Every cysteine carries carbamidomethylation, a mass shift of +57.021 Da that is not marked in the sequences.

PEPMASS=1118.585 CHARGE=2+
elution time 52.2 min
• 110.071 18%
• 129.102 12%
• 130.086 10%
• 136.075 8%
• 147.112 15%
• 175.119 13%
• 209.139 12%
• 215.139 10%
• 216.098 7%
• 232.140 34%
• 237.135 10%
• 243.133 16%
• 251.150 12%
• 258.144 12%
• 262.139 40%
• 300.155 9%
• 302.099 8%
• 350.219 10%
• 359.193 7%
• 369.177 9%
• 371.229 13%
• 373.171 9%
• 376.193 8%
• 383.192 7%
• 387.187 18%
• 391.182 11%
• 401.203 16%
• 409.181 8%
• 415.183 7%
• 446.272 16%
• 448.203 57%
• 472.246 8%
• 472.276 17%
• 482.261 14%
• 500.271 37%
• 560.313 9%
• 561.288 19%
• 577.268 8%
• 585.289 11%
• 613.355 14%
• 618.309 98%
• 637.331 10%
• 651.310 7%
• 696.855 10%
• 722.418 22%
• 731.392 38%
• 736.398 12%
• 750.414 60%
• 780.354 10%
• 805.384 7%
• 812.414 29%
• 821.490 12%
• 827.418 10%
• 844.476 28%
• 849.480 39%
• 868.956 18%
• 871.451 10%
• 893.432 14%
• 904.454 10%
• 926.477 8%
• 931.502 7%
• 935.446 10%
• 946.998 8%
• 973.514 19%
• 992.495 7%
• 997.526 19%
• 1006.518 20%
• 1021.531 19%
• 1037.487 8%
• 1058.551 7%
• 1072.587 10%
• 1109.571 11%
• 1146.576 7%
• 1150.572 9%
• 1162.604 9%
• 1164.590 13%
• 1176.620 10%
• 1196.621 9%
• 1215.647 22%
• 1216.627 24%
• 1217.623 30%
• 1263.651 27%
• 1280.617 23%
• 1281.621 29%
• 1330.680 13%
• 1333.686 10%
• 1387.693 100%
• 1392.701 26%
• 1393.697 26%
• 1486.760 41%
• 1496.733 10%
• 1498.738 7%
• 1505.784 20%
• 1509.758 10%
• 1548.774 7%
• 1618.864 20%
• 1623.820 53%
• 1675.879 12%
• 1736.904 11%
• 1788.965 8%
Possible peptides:
* IETGVIHVGDE[+14.0157]VELLGLGEDK [good]
Chemical formula: C98H162N24O35 | Monoisotopic mass: 2235.1634 Da | Intensity explained: 72% | Backbone bonds with an ion: 19 of 20 | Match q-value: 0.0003 | Taxon: Prevotella intermedia | Measured neutral mass: 2235.155 Da | Order taken from the database: I1-E2
Fragment matches:
y1: 147.11
y2: 262.14
y3: 391.18
y4: 448.20
y5: 561.29
y6: 618.31
y7: 731.39
y8: 844.48
y9: 973.51
y10: 1072.59
y11: 1215.65
y12: 1330.68
y13: 1387.69
y14: 1486.76
y15: 1623.82
y15++: 812.41
y16: 1736.90
y16++: 868.96
y18++: 947.00
y19++: 997.53
b2: 243.13
b4: 401.20
b5: 500.27
b6: 613.36
b7: 750.41
b8: 849.48
b10: 1021.53
b11: 1164.59
b12: 1263.65
b13: 1392.70
b13++: 696.86
b14: 1505.78
b15: 1618.86
b16: 1675.88
b17: 1788.97
y1-H2O: 129.10
y1-NH3: 130.09
y3-H2O: 373.17
b4-H2O: 383.19
b5-H2O: 482.26
b11-H2O: 1146.58
a2: 215.14
a5: 472.28
a7: 722.42
a8: 821.49
internal HV-CO: 209.14
internal HV: 237.14
internal IH: 251.15
internal TGV: 258.14
internal LGE: 300.16
internal GED: 302.10
internal VIH: 350.22
internal TGVI: 371.23
internal ETGV: 387.19
internal HVGD: 409.18
internal VGDE[+14.0157]: 415.18
imm(H): 110.07
b13 13C: 1393.70

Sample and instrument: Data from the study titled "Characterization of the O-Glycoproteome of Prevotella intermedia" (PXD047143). Sample species: Prevotella intermedia ATCC 25611 = DSM 20706. Conditions of this sample: strain: ATCC 25611. Protein digestion was performed with trypsin. The data come from Orbitrap Fusion Lumos.